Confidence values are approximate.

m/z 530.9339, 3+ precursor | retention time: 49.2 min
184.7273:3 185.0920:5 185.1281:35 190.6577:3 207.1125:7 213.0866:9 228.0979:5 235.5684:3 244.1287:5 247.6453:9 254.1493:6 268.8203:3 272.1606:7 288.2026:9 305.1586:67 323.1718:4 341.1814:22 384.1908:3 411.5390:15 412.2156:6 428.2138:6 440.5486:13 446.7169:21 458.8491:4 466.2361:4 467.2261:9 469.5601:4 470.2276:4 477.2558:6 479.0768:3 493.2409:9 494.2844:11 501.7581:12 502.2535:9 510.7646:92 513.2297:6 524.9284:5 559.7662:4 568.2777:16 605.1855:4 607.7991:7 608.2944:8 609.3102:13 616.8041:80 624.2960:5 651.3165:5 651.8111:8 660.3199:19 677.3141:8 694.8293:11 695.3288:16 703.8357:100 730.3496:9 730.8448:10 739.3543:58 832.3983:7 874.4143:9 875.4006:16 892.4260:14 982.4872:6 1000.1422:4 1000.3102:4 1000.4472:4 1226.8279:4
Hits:
- LASSPDKPADDRYR: 0.99
Elemental formula: C67H107N21O24 | Matched intensity: 86% | Backbone bonds with an ion: 9 of 13 | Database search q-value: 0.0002 | Protein match: Porin domain-containing protein (CT0893, Q8KE01) | Protein positions: 64-77 | Taxon: Chlorobaculum tepidum | Specificity: one end was not made by the enzyme | Residues whose order the peaks leave open: P8-D10, R12-R14
Peak identities:
184.7273 3 ?
185.0920 5 internal SP
185.1281 35 b2
190.6577 3 ?
207.1125 7 ?
213.0866 9 internal PD
228.0979 5 ?
235.5684 3 ?
244.1287 5 internal DK
247.6453 9 y3(2+)
254.1493 6 b3-H2O
268.8203 3 ?
272.1606 7 b3
288.2026 9 ?
305.1586 67 y4(2+)
323.1718 4 ?
341.1814 22 b4-H2O
384.1908 3 ?
411.5390 15 ?
412.2156 6 internal DKPA
428.2138 6 internal SPDK
440.5486 13 y11(3+)
446.7169 21 y7(2+)
458.8491 4 ?
466.2361 4 ?
467.2261 9 ?
469.5601 4 y12(3+)
470.2276 4 ?
477.2558 6 y3-NH3
479.0768 3 ?
493.2409 9 y13(3+)
494.2844 11 y3
501.7581 12 y8-H2O(2+)
502.2535 9 y8-NH3(2+)
510.7646 92 y8(2+)
513.2297 6 ?
524.9284 5 prec-H2O(3+)
559.7662 4 y9-NH3(2+)
568.2777 16 y9(2+)
605.1855 4 ?
607.7991 7 y10-H2O(2+)
608.2944 8 y10-NH3(2+)
609.3102 13 y4
616.8041 80 y10(2+)
624.2960 5 internal PDKPAD
651.3165 5 y11-H2O(2+)
651.8111 8 y11-NH3(2+)
660.3199 19 y11(2+)
677.3141 8 ?
694.8293 11 y12-H2O(2+)
695.3288 16 y12-NH3(2+)
703.8357 100 y12(2+)
730.3496 9 y13-H2O(2+)
730.8448 10 y13-NH3(2+)
739.3543 58 y13(2+)
832.3983 7 ?
874.4143 9 y7-H2O
875.4006 16 y7-NH3
892.4260 14 y7
982.4872 6 b10
1000.1422 4 ?
1000.3102 4 ?
1000.4472 4 ?
1226.8279 4 ?

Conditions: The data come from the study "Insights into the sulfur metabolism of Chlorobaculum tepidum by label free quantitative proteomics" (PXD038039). The biological source of the sample is Chlorobaculum tepidum TLS. Enzymatic digestion was performed using trypsin. Fragmented by HCD.